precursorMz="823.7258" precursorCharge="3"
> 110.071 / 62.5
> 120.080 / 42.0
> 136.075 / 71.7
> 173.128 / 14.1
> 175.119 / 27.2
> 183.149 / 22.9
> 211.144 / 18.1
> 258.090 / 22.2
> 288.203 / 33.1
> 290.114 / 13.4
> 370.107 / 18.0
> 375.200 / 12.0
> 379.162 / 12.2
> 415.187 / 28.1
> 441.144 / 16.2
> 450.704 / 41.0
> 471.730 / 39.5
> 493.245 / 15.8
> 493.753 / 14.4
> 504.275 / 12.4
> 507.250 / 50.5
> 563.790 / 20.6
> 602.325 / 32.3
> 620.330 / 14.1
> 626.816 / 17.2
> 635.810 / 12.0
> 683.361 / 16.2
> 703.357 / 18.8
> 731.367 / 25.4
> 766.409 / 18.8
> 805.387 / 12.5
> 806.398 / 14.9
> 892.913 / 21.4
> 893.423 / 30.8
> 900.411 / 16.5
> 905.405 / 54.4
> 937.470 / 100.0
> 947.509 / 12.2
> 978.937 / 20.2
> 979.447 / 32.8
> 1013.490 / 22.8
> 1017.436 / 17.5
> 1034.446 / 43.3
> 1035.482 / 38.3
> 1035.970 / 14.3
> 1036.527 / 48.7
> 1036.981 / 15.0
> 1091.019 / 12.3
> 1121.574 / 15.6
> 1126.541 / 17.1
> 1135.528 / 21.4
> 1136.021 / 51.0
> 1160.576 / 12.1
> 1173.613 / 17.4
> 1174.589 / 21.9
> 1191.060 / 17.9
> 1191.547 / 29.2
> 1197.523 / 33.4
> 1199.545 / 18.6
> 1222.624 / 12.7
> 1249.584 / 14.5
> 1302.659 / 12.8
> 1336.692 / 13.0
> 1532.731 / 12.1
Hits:
1. IFNIQLEDEGLYEC[Propionamide]EAENIR, probability 40%
Precursor neutral mass: 2468.156 Da
Ions assigned:
> 110.071 / 62.5 "n/a"
> 120.080 / 42.0 "Imm-F"
> 136.075 / 71.7 "Imm-Y"
> 173.128 / 14.1 "n/a"
> 175.119 / 27.2 "y1+"
> 183.149 / 22.9 "n/a"
> 211.144 / 18.1 "n/a"
> 258.090 / 22.2 "n/a"
> 288.203 / 33.1 "y2+"
> 290.114 / 13.4 "n/a"
> 370.107 / 18.0 "n/a"
> 375.200 / 12.0 "b3+"
> 379.162 / 12.2 "n/a"
> 415.187 / 28.1 "n/a"
> 441.144 / 16.2 "n/a"
> 450.704 / 41.0 "n/a"
> 471.730 / 39.5 "n/a"
> 493.245 / 15.8 "n/a"
> 493.753 / 14.4 "n/a"
> 504.275 / 12.4 "n/a"
> 507.250 / 50.5 "n/a"
> 563.790 / 20.6 "n/a"
> 602.325 / 32.3 "y5+"
> 620.330 / 14.1 "n/a"
> 626.816 / 17.2 "n/a"
> 635.810 / 12.0 "n/a"
> 683.361 / 16.2 "n/a"
> 703.357 / 18.8 "n/a"
> 731.367 / 25.4 "y6+"
> 766.409 / 18.8 "n/a"
> 805.387 / 12.5 "n/a"
> 806.398 / 14.9 "n/a"
> 892.913 / 21.4 "n/a"
> 893.423 / 30.8 "n/a"
> 900.411 / 16.5 "n/a"
> 905.405 / 54.4 "y7+"
> 937.470 / 100.0 "n/a"
> 947.509 / 12.2 "n/a"
> 978.937 / 20.2 "n/a"
> 979.447 / 32.8 "n/a"
> 1013.490 / 22.8 "n/a"
> 1017.436 / 17.5 "y8-NH3+"
> 1034.446 / 43.3 "y8+"
> 1035.482 / 38.3 "n/a"
> 1035.970 / 14.3 "n/a"
> 1036.527 / 48.7 "n/a"
> 1036.981 / 15.0 "n/a"
> 1091.019 / 12.3 "n/a"
> 1121.574 / 15.6 "n/a"
> 1126.541 / 17.1 "n/a"
> 1135.528 / 21.4 "n/a"
> 1136.021 / 51.0 "n/a"
> 1160.576 / 12.1 "n/a"
> 1173.613 / 17.4 "n/a"
> 1174.589 / 21.9 "n/a"
> 1191.060 / 17.9 "n/a"
> 1191.547 / 29.2 "n/a"
> 1197.523 / 33.4 "y9+"
> 1199.545 / 18.6 "n/a"
> 1222.624 / 12.7 "n/a"
> 1249.584 / 14.5 "n/a"
> 1302.659 / 12.8 "n/a"
> 1336.692 / 13.0 "n/a"
> 1532.731 / 12.1 "n/a"

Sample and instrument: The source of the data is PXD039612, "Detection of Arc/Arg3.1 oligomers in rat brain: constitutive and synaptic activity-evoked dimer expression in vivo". The sample was taken from Rattus norvegicus. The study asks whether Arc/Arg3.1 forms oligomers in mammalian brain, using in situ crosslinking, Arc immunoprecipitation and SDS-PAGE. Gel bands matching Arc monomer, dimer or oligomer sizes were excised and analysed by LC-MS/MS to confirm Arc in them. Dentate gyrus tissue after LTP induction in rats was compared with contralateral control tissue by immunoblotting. For digestion, trypsin was used. Measured on Orbitrap Exploris 480 (HCD).